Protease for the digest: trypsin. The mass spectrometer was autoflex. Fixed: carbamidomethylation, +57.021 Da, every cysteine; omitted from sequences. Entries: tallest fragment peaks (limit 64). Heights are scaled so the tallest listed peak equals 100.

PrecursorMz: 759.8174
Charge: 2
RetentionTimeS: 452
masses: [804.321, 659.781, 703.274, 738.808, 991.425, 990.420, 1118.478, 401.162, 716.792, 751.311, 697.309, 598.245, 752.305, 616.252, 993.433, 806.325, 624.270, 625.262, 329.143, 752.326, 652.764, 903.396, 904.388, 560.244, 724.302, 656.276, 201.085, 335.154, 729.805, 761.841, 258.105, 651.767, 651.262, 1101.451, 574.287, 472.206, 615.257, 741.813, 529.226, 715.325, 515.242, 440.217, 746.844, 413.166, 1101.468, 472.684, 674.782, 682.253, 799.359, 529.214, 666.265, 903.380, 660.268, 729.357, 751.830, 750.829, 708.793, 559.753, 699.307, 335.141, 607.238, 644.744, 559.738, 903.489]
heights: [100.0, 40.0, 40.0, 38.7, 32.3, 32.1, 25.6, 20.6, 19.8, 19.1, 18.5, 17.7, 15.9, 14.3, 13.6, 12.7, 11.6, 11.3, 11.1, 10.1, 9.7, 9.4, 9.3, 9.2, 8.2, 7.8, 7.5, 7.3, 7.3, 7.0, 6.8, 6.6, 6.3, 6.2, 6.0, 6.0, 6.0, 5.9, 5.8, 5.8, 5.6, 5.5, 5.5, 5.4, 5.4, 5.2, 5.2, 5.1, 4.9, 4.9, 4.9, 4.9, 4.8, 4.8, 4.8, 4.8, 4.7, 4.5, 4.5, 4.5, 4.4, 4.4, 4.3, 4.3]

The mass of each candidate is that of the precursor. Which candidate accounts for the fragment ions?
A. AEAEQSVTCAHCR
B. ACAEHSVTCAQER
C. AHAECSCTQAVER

A
In terms of matched b and y ions, the counts are 16 for A, 1 for B and 1 for C.

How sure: 99%
Ion assignments:
201.085 → b2
258.105 → int(EQ)
329.143 → int(AEQ)
335.154 → y2
401.162 → b4
472.206 → y3
529.226 → b5
559.753 → y9++
598.245 → b6-H2O
615.257 → y10-H2O++
616.252 → b6
624.270 → y10++
651.262 → y11-NH3++
651.767 → y11-NH3++ M+1
659.781 → y11++
697.309 → b7-H2O
703.274 → y5
715.325 → b7
724.302 → y12++
750.829 → precursor-H2O++
751.311 → precursor-NH3++
799.359 → b8-NH3
804.321 → y6
903.396 → y7
990.420 → y8
991.425 → y8 M+1
1101.451 → y9-NH3
1118.478 → y9